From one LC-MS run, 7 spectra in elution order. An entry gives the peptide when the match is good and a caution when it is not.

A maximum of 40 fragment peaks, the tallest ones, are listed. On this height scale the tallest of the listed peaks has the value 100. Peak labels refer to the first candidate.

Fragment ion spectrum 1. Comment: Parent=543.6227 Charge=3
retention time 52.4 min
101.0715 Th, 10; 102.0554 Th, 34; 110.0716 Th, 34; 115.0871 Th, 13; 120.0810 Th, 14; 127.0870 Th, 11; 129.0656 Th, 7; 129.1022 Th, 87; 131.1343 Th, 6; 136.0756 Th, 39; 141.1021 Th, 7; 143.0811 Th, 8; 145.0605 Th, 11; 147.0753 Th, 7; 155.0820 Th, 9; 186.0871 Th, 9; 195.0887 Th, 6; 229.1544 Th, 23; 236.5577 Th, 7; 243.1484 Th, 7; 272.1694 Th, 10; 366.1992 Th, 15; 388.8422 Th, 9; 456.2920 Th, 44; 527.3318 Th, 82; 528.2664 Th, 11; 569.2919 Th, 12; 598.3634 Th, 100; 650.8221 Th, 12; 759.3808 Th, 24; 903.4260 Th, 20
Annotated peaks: 229.15 = y2+ +PL, 456.29 = y4+ +AR, 527.33 = y5+ +A, 598.36 = y6+ +A, 759.38 = b6+, 903.43 = b8+ +SG, 115.09 = internal AA-CO, 143.08 = internal AA, 145.06 = internal SG, 186.09 = internal GQ, 101.07 = imm(Q), 102.06 = imm(E)
Sequence: LC[+57.0215]RESLSGQAAARPL (90%)

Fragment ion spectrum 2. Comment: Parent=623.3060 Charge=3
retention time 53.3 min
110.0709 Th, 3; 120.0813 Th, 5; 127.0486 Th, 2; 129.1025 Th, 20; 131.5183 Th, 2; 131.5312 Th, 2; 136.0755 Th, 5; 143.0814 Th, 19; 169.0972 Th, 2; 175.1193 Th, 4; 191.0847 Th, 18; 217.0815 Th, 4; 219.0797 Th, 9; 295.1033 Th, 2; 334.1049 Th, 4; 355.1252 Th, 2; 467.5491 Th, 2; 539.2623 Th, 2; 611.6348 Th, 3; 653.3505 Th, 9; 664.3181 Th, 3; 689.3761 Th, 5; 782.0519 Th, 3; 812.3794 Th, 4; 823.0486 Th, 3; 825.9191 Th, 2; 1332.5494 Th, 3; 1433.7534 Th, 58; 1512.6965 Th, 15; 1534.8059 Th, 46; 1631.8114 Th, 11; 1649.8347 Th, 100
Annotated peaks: 175.12 = y1+ +R, 653.35 = y13++, 1433.75 = y15+ +GA, 1534.81 = y16+ +T, 1649.83 = y17+ +D, 219.08 = b2+ +SM, 334.10 = b3+ +D, 1631.81 = y17-H2O+, 191.08 = a2+, 217.08 = internal DT, 120.08 = imm(F)
Sequence: SMDTGAGSIREAGGAFGKR (90%)

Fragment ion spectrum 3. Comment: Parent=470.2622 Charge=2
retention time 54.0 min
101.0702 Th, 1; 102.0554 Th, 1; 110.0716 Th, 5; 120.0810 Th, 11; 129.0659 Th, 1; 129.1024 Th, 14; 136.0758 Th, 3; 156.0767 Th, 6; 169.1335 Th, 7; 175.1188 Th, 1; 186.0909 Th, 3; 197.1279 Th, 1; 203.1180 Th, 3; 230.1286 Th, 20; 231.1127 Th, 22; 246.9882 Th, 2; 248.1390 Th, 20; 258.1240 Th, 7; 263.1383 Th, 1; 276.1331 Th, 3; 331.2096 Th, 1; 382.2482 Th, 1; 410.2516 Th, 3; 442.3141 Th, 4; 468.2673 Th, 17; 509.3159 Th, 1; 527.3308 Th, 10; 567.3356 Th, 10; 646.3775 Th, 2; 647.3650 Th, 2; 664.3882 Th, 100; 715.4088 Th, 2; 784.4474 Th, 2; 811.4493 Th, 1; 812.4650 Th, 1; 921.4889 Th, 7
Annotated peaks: 156.08 = y1+ +H, 468.27 = y4+ +GRV, 567.34 = y5+ +V, 664.39 = y6+ +P, 811.45 = y7+ +F, 276.13 = b2+ +QF, 784.45 = b7+, 647.37 = y6-NH3+, 258.12 = b2-H2O+, 101.07 = a1+, 248.14 = a2+, 169.13 = internal PV-CO, 197.13 = internal PV, 410.25 = internal PVGR, 509.32 = internal PVGRV, 110.07 = imm(H), 120.08 = imm(F)
Sequence: QFPVGRVH (95%)

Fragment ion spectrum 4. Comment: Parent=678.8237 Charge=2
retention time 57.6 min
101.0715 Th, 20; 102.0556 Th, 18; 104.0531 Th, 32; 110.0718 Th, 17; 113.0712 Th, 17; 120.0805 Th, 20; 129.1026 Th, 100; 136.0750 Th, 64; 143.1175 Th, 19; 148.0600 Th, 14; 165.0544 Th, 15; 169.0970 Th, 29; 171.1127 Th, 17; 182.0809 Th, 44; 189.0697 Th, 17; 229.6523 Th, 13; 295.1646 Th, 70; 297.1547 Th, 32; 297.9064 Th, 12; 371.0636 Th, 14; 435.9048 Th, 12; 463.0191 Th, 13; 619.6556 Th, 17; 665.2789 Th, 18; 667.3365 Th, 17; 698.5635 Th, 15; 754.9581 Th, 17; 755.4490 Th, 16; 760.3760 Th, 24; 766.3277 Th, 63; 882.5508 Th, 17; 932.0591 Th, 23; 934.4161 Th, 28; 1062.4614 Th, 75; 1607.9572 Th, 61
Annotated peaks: 182.08 = y1+ +Y, 295.16 = y2+ +L, 189.07 = b2+ +GM, 665.28 = b6+, 766.33 = b7+ +T, 934.42 = b9+ +PA, 169.10 = internal PA, 297.15 = internal PAQ, 101.07 = imm(Q), 104.05 = imm(M), 110.07 = imm(H), 136.08 = imm(Y)
Sequence: GMNPHQTPAQLY (98%)

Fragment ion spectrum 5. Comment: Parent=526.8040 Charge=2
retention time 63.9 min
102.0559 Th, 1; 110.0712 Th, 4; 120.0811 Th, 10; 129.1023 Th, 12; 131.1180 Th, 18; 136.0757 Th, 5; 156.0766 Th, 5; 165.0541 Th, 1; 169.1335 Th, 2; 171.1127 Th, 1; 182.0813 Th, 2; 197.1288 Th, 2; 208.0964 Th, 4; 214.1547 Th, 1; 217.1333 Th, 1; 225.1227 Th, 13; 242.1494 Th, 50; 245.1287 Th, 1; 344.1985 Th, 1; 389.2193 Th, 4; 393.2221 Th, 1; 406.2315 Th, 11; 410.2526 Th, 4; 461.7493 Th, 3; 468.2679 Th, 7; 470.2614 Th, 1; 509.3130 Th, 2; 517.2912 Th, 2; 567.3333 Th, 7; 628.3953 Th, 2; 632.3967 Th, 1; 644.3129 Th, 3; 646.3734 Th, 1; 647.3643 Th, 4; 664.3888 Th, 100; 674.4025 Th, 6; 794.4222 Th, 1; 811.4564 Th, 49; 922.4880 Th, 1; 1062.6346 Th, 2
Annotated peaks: 156.08 = y1+ +H, 468.27 = y4+ +GRV, 567.33 = y5+ +V, 664.39 = y6+ +P, 811.46 = y7+ +F, 406.23 = y7++, 470.26 = y8++ +Q, 242.15 = b2+ +LQ, 389.22 = b3+ +F, 647.36 = y6-NH3+, 794.42 = y7-NH3+, 922.49 = y8-NH3+, 461.75 = y8-NH3++, 225.12 = b2-NH3+, 214.15 = a2+, 169.13 = internal PV-CO, 197.13 = internal PV, 217.13 = internal FP-CO, 245.13 = internal FP, 344.20 = internal FPV, 410.25 = internal PVGR, 110.07 = imm(H), 120.08 = imm(F)
Sequence: LQFPVGRVH (98%)

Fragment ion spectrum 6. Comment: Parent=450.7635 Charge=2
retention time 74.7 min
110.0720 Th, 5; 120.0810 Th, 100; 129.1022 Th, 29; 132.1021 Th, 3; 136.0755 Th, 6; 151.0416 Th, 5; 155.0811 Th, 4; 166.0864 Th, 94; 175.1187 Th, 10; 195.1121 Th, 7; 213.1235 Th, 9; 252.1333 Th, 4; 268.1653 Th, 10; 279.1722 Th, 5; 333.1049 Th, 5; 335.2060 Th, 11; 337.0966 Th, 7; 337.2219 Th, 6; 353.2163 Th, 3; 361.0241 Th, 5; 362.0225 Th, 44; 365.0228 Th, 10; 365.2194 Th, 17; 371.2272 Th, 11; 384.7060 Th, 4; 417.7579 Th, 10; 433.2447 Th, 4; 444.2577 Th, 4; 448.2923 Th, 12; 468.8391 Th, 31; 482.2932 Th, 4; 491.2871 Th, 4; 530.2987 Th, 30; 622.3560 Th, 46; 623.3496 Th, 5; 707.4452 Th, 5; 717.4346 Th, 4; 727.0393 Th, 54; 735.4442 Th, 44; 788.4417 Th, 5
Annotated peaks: 166.09 = y1+ +F, 279.17 = y2+ +L, 433.24 = y4+ +PG, 530.30 = y5+ +P, 371.23 = b3+ +KIE, 622.36 = b6+ +PPG, 735.44 = b7+ +L, 353.22 = b3-H2O+, 717.43 = b7-H2O+, 707.45 = a7+, 155.08 = internal PG, 195.11 = internal PP, 252.13 = internal PPG, 268.17 = internal PGL, 365.22 = internal PPGL, 120.08 = imm(F)
Sequence: KIEPPGLF (75%)

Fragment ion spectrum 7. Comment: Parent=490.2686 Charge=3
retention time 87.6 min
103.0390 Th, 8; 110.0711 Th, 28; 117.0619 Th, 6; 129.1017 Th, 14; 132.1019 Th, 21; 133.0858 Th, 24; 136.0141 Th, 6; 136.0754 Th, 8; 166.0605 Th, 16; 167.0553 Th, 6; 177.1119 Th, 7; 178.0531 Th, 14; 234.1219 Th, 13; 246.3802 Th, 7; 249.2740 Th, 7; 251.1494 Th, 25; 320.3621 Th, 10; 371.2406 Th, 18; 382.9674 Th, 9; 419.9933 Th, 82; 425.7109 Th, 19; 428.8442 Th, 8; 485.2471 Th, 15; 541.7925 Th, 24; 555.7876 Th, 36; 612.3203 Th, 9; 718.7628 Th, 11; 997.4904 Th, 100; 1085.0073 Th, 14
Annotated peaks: 132.10 = y1+ +L, 251.15 = b2+ +IH, 425.71 = b7++, 997.49 = b8+ +F, 555.79 = b9++ +L, 110.07 = imm(H)
Sequence: IHNDVDRFLINL (98%)

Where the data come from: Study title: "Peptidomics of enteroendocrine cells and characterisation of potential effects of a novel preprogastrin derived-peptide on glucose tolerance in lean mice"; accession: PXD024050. This sample is of Mus musculus origin. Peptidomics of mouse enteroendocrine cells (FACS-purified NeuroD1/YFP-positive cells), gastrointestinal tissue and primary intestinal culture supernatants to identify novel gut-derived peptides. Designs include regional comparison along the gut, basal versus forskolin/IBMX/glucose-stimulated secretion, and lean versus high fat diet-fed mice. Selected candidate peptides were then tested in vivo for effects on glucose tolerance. No protease digestion was performed before the peptides were measured. For these measurements the instrument was Q Exactive.